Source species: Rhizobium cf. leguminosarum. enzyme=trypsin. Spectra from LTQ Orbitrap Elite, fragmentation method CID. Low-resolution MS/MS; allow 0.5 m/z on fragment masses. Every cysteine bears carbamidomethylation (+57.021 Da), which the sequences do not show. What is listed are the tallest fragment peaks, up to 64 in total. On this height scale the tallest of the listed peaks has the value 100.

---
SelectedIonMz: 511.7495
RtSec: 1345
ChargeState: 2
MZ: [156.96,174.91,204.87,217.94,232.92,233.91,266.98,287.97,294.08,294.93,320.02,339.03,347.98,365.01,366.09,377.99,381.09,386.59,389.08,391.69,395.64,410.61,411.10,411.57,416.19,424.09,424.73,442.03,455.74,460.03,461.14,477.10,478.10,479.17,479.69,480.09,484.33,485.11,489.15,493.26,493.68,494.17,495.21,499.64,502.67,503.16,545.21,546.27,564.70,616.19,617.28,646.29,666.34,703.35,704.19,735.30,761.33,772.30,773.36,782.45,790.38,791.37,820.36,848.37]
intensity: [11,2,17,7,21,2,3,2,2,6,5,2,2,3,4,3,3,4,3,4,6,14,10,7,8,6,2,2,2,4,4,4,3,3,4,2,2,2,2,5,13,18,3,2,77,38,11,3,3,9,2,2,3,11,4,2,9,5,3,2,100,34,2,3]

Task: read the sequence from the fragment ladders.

The neutral mass is 1021.484 Da for the 2+ precursor at m/z 511.7495.

Starting from water plus a proton (19.018), the y series reads from the C-terminus:
y 416.19: +397.17 = a gap that this step does not resolve
y 545.21: +129.02 = E
y 616.19: +70.98 = A
y 703.35: +87.16 = S
y 790.38: +87.03 = S
Final y -> MH+: 232.11 = tentatively M + T, order unknown

b series | from N-terminus | start H+ (1.007):
b2 232.92: +231.91 = tentatively M + T, order unknown
b3 320.02: +87.10 = S
b 735.30: +415.28 = a gap that this step does not resolve
b 848.37: +113.07 = L/I
What remains between the final b ion and the whole peptide (MH+, less water)? 156.11 = R

b 735.30 plus y 416.19 differs from the neutral mass plus two protons by 127.99 = K/Q

Reading, N- to C-terminus: (231.91 Da)SSAE(K/Q)LR (unresolved stretches are given as masses). I and L are not distinguished.

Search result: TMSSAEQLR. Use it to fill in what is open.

231.91: TM, 232.088 by calculation
The peptide's calculated mass is 1021.486 Da.

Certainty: high, 99%
Assignments: 156.96 y1-H2O; 232.92 b2; 320.02 b3; 389.08 b4-H2O; 416.19 y3; 460.03 b5-H2O; 502.67 precursor-H2O^2+; 545.21 y4; 546.27 y4 iso1; 616.19 y5; 617.28 y5 iso1; 703.35 y6; 704.19 y6 iso1; 735.30 b7; 772.30 y7-H2O; 790.38 y7; 791.37 y7 iso1; 848.37 b8